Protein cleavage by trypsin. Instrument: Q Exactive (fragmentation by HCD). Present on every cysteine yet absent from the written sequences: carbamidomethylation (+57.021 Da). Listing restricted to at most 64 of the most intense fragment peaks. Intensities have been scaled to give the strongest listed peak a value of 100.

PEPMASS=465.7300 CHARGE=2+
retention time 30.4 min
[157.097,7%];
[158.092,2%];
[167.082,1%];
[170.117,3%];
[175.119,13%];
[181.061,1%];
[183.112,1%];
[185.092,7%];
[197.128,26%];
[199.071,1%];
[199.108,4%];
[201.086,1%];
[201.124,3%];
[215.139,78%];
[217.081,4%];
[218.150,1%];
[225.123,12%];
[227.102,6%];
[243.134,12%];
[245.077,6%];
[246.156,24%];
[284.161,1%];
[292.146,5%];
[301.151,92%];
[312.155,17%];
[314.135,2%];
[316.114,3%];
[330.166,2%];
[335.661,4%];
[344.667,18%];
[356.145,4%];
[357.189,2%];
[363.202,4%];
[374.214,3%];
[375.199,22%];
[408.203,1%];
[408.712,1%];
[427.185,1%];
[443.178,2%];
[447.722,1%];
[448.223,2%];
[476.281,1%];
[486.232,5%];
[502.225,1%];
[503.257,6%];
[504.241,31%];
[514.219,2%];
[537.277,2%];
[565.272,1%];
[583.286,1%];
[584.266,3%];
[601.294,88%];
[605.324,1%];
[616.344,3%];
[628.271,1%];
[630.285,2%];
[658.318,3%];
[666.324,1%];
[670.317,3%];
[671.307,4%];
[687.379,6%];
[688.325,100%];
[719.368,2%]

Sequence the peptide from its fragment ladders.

Precursor: m/z 465.7300; charge: 2+; neutral mass: 929.445 Da.

y series, C-terminal residue first, counted from water plus a proton (19.018):
y1 175.119: +156.101 = R
y2 246.156: +71.037 = A
y3 375.199: +129.043 = E
y4 504.241: +129.042 = E
y5 601.294: +97.053 = P
y6 688.325: +87.031 = S
What is left from the last y ion to MH+: 242.13 = a gap, perhaps E + L/I, or K + N

Reading from the N-terminal end, the b series starts at a proton (1.007):
b2 243.134: +242.127 = a gap, perhaps E + L/I, or K + N
b3 330.166: +87.032 = S

These singly charged ions give only part of the sequence: [242.127 Da]SPEEAR.

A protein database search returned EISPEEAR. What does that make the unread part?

EI weighs 242.127, for the gap of 242.127.
The peptide's calculated mass is 929.445 Da.

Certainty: almost certain
What each peak is: 157.10 [internal SP-CO]; 158.09 [y1-NH3]; 167.08 [internal SP-H2O]; 175.12 [y1]; 183.11 [internal IS-H2O]; 185.09 [internal SP]; 199.11 [internal PE-CO]; 201.09 [internal EA]; 201.12 [internal IS]; 215.14 [a2]; 225.12 [b2-H2O]; 227.10 [internal PE]; 243.13 [b2]; 246.16 [y2]; 292.15 [y5-H2O++]; 301.15 [y5++]; 312.16 [b3-H2O]; 314.14 [internal SPE]; 330.17 [b3]; 335.66 [y6-H2O++]; 344.67 [y6++]; 356.15 [internal PEE]; 357.19 [y3-H2O]; 375.20 [y3]; 427.19 [internal PEEA]; 443.18 [internal SPEE]; 486.23 [y4-H2O]; 504.24 [y4]; 583.29 [y5-H2O]; 584.27 [y5-NH3]; 601.29 [y5]; 670.32 [y6-H2O]; 688.33 [y6]